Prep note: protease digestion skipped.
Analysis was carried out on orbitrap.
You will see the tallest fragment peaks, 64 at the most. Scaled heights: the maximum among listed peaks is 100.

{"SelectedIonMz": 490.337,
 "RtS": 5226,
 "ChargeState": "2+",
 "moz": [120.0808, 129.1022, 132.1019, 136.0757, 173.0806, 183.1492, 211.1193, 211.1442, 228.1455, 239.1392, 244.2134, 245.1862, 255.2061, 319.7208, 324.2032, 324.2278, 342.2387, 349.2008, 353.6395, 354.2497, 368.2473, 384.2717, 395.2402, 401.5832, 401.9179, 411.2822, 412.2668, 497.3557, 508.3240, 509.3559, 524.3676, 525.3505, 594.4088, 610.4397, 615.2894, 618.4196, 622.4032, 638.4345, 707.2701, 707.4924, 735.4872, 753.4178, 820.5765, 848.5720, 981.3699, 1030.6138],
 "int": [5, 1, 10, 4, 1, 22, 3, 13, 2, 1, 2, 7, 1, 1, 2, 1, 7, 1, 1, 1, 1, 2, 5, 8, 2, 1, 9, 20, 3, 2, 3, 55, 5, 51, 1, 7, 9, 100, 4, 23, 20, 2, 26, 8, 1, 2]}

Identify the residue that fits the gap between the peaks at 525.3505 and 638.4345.
That is a gap of 113.0840, so it matches leucine or isoleucine (L/I) (residue mass 113.0841).

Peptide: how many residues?
9 residues.

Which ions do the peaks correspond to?
- 132.10: y1
- 245.19: y2
- 342.24: y3
- 228.15: b2
- 412.27: b4
- 525.35: b5
- 638.43: b6
- 319.72: b6²⁺
- 735.49: b7
- 368.25: b7²⁺
- 848.57: b8
- 324.23: y3-H2O
- 211.12: b2-NH3
- 324.20: b3-NH3
- 395.24: b4-NH3
- 508.32: b5-NH3
- 384.27: a4
- 497.36: a5
- 610.44: a6
- 707.49: a7
- 820.58: a8
- 183.15: internal LP-CO
- 211.14: internal LP

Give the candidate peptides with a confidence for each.
1. ARIALLPLL (prob. 95%)